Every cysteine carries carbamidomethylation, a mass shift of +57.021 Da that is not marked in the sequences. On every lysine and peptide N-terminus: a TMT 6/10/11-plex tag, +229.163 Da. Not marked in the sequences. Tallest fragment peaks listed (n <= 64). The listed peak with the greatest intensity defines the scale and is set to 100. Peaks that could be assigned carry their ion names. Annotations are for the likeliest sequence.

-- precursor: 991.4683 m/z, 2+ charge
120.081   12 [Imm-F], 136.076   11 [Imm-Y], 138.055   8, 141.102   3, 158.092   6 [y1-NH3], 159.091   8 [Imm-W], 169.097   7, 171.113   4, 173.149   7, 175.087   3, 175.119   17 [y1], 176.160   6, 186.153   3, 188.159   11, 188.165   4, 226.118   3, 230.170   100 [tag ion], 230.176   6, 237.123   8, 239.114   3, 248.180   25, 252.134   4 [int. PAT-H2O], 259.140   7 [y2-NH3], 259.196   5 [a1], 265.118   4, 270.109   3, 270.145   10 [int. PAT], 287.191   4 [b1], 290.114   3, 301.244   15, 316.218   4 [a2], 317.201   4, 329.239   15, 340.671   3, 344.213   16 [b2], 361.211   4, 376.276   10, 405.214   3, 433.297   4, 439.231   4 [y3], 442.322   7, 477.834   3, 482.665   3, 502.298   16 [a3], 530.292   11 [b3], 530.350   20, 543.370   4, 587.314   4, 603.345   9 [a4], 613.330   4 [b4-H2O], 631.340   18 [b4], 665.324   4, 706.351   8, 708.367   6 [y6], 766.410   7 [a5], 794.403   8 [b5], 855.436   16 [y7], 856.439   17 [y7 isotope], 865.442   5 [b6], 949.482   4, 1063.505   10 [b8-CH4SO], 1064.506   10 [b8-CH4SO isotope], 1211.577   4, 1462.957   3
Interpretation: GGWTYAM[+15.9949]DFPATYTR
Assignment confidence: high
Other possibilities: nothing close
Calculated monoisotopic mass: 1980.9243 Da; Backbone bonds with an ion: 10 of 14; Protein match: Tectonin beta-propeller repeat-containing protein 1 (Tecpr1, Q3ZBA0); Location: 136-150; Precursor neutral mass: 1980.922 Da; Residues whose order the peaks leave open: M7-D8, P10-T12, Y13-T14

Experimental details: The origin of the sample is Rattus norvegicus. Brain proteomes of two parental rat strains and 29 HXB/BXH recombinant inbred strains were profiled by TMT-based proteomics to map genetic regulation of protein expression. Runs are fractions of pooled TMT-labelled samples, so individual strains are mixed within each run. enzyme=trypsin. Acquisition: HCD on Orbitrap Fusion.